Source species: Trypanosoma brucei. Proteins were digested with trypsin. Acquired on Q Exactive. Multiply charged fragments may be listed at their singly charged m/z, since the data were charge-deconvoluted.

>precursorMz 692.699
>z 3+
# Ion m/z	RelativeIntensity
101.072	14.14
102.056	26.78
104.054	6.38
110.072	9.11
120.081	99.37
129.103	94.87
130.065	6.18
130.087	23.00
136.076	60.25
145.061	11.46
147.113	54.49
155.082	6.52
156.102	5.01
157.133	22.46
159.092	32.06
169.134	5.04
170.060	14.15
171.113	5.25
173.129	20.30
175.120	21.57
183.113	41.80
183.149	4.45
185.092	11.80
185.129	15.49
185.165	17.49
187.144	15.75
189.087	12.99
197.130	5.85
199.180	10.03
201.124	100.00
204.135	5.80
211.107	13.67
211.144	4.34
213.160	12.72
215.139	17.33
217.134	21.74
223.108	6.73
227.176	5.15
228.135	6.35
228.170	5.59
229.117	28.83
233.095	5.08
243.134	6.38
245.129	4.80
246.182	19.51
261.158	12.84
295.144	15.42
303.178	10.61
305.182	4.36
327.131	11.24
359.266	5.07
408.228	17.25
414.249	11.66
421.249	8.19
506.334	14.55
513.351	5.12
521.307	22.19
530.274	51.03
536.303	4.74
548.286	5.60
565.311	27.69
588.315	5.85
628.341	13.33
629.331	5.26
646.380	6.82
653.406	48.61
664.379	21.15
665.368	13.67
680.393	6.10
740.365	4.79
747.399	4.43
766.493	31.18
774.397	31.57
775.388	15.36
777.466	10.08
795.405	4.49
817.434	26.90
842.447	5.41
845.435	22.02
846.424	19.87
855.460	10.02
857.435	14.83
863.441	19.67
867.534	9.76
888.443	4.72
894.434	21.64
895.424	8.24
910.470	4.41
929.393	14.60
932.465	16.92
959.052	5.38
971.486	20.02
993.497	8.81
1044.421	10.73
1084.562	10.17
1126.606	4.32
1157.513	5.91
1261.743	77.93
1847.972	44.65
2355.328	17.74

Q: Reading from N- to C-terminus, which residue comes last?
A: Lysine, written K.

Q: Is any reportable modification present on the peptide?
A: Yes, deamidation on N9.

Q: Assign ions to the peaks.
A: 147.113 y(1), 246.182 y(2), 359.266 y(3), 506.334 y(4), 653.406 y(5), 766.493 y(6), 867.534 y(7), 1126.606 y(10), 1847.972 y(16), 229.117 b(2), 548.286 b(4), 863.441 b(7), 129.103 y(1)-18, 130.087 y(1)-17, 228.170 y(2)-18, 211.107 b(2)-18, 530.274 b(4)-18, 774.397 b(6)-18, 775.388 b(6)-17, 845.435 b(7)-18, 846.424 b(7)-17, 932.465 b(8)-18, 102.056 a(1), 201.124 a(2), 145.061 internal GS, 185.165 internal LV-28, 187.144 internal TI-28, 189.087 internal ST, 197.130 internal TI-18, 213.160 internal LV, 215.139 internal TI, 217.134 internal PF-28, 245.129 internal PF, 261.158 internal IF, 295.144 internal FF, 408.228 internal IFF, 120.081 imm F, 136.076 imm Y

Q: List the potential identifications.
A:
- EVYRPFASN[+0.9840]GSTIFFLVK (fairly confident, 95%)